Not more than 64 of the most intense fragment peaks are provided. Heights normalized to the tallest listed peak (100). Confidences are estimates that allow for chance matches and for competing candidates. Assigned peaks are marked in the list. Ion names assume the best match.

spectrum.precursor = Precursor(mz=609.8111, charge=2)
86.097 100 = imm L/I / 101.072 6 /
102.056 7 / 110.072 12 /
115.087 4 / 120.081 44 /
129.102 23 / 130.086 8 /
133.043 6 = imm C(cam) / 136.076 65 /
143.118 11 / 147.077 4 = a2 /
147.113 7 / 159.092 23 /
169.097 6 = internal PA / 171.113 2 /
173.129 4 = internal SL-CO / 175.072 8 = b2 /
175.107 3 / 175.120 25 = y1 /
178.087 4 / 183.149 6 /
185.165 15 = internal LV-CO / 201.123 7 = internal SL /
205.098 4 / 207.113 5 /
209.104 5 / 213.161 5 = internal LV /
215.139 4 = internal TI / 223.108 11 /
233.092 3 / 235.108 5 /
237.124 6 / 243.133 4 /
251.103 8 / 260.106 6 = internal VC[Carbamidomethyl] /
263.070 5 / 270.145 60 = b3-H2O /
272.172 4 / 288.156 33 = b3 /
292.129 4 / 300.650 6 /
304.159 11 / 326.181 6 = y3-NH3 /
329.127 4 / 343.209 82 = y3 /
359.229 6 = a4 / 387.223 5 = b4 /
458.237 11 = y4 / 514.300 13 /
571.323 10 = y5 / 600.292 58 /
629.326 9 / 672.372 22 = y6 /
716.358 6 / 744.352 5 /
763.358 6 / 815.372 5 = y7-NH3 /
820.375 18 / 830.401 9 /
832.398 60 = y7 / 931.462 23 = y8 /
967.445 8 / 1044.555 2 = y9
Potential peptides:
1. SSLVC[Carbamidomethyl]TIDPAR (0.99)
Modified residues: carbamidomethylation on C5 | Elemental formula: C50H87N15O18S | Calculated mass: 1217.6074 Da | Explained intensity: 54% | Cleavages seen: 8 of 10 | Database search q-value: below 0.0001 | Organism: Myxococcus xanthus | Precursor neutral mass: 1217.608 Da | Order not shown by the fragments: P9-A10

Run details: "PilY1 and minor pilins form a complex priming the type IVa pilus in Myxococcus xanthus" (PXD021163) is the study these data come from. The sample was obtained from Myxococcus xanthus DK 1622. Experimental condition: strain: DK1622 derivative. Proteolysis: trypsin. The experiment used Q Exactive as its mass spectrometer.